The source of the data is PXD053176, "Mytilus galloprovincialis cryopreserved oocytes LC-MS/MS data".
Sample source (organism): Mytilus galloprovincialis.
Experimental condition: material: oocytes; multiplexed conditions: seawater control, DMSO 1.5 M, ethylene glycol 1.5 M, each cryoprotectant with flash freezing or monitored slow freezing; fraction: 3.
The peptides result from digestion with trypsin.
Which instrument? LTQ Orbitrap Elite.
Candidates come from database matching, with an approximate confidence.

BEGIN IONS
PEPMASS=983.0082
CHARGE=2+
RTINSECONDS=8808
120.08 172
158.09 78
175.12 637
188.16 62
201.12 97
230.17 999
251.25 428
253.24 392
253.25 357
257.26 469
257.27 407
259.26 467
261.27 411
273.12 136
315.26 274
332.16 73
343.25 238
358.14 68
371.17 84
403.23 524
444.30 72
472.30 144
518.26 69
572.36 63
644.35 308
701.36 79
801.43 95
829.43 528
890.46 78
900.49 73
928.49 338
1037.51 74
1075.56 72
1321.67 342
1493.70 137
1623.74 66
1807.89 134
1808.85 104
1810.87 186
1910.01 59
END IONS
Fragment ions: 175.12: y(1)+; 403.23: y(3)+; 518.26: y(4)+; 890.46: y(8)+; 1321.67: y(12)+; 343.25: b(1)+; 472.30: b(2)+; 644.35: b(4)+; 701.36: b(5)+; 829.43: b(6)+; 928.49: b(7)+; 1075.56: b(8)+; 158.09: y(1)-NH3+; 273.12: y(2)-NH3+; 315.26: a(1)+; 444.30: a(2)+; 801.43: a(6)+; 900.49: a(7)+; 201.12: TV internal; 358.14: GDGQ internal; 120.08: imm. F; 230.17: tag ion
Potential peptides:
1) (+229.16)-IEGDGQVFTTVADLDR, probability 99%
Formula: C82[13C]4H138N21[15N]O30 | Neutral mass: 1964.002 Da | Stretches of unproven order: G3-D4, T9-A12, L14-D15